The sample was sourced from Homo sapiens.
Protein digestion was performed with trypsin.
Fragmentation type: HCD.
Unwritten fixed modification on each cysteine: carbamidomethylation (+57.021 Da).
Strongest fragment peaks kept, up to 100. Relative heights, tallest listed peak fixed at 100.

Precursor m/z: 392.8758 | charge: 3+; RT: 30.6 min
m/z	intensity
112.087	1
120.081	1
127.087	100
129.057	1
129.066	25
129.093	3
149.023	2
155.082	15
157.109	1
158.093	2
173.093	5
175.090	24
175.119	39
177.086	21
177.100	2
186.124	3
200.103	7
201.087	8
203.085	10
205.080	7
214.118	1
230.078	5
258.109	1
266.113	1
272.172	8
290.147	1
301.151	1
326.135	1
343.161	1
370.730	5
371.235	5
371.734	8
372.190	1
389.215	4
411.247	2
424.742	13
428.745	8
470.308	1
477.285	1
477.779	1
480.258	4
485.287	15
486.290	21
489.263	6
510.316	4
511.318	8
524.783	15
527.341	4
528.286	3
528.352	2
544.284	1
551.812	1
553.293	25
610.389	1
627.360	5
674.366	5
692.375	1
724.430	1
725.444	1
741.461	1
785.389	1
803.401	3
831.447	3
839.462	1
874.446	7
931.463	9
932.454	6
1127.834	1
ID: AGAEGFVRVDR, confident, 99%
Chemical formula: C50H81N17O16
Theoretical neutral mass: 1175.6047 Da
Intensity explained: 31%
Cleavages seen: 7 of 10
Source protein: Protein HTATIP2 (HTATIP2, Q9BUP3)
Location: 99-109
Organism: Homo sapiens
Measured neutral mass: 1175.606 Da
What each peak is:
| m/z | ion |
|---|---|
| 175.119 | y1 |
| 290.147 | y2 |
| 389.215 | y3 |
| 424.742 | y7++ |
| 489.263 | y8++ |
| 524.783 | y9++ |
| 553.293 | y10++ |
| 129.066 | b2 |
| 200.103 | b3 |
| 157.109 | y1-H2O |
| 158.093 | y1-NH3 |
| 372.190 | y3-NH3 |
| 528.286 | y4-NH3 |
| 627.360 | y5-NH3 |
| 831.447 | y7-NH3 |
| 480.258 | y8-H2O++ |
| 544.284 | y10-H2O++ |
| 258.109 | internal-GAE |
| 112.087 | imm R-NH3 |
| 120.081 | imm F |